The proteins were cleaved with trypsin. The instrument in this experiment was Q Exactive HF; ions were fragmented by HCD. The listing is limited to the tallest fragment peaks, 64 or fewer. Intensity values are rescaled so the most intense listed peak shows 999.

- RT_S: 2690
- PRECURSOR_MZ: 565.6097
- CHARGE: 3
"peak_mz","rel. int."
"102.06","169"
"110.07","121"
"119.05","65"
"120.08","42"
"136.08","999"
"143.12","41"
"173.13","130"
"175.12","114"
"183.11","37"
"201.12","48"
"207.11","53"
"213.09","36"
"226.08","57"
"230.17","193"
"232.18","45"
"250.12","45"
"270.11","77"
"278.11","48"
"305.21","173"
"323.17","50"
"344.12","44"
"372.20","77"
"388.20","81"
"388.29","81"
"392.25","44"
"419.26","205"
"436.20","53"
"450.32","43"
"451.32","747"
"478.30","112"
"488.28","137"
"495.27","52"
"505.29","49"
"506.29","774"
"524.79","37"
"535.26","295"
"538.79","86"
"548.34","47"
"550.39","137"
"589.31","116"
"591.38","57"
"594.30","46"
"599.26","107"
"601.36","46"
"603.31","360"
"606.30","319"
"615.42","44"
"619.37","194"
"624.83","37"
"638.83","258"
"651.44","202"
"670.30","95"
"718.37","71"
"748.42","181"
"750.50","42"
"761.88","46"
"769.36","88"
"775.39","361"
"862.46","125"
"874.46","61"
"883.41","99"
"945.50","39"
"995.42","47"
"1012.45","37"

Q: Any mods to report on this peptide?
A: Yes. To report: a TMTpro tag on the N-terminus and oxidation on M10.

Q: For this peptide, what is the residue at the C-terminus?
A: That is arginine (R).

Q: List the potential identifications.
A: [+304.2071]-NSLENYAYNM[+15.9949]R, 0.99

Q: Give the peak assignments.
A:
- 136.08: imm Y
- 506.29: b(2)
- 606.30: y(5)-CH4SO
- 535.26: y(4)-CH4SO
- 419.26: b(1)
- 619.37: b(3)
- 748.42: b(4)
- 305.21: cleaved tag
- 102.06: imm E
- 488.28: b(2)-H2O
- 862.46: b(5)
- 175.12: y(1)
- 478.30: a(2)
- 599.26: y(4)
- 883.41: y(7)-CH4SO
- 670.30: y(5)
- 769.36: y(6)-CH4SO
- 372.20: y(3)-CH4SO
- 591.38: a(3)
- 436.20: y(3)
- 601.36: b(3)-H2O
- 1012.45: y(8)-CH4SO
Probable second peptide in the scan: [+304.2071]-SNPDGVAVTVK[+304.2071], charge 3, m/z 565.67; its peaks: y(1) 451.32, y(2) 550.39, y(3) 651.44, b(4) 718.37, y(4) 750.50, b(5) 775.39, b(6) 874.46, b(7) 945.50